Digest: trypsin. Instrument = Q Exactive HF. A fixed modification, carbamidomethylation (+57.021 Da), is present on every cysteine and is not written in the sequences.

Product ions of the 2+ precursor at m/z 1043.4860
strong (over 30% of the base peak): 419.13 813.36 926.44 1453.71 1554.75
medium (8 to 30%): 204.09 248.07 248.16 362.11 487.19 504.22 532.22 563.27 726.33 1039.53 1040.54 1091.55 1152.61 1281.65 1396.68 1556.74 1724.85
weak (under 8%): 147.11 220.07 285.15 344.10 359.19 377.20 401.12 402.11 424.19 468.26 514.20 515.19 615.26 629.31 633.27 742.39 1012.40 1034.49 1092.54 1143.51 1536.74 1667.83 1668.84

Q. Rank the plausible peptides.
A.
1) CSNGITGDELLISYGEETK: 0.99

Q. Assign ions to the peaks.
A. 147.11 y1, 248.16 y2, 377.20 y3, 563.27 y5, 726.33 y6, 813.36 y7, 926.44 y8, 1039.53 y9, 1152.61 y10, 1281.65 y11, 1396.68 y12, 1453.71 y13, 1554.75 y14, 1667.83 y15, 1724.85 y16, 248.07 b2, 362.11 b3, 419.13 b4, 532.22 b5, 633.27 b6, 359.19 y3-H2O, 1536.74 y14-H2O, 344.10 b3-H2O, 401.12 b4-H2O, 402.11 b4-NH3, 514.20 b5-H2O, 515.19 b5-NH3, 615.26 b6-H2O, 220.07 a2, 504.22 a5, 1034.49 p-H2O++, 285.15 NGI internal, 1668.84 y15 isotope

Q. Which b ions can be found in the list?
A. b2, b3, b4, b5 and b6.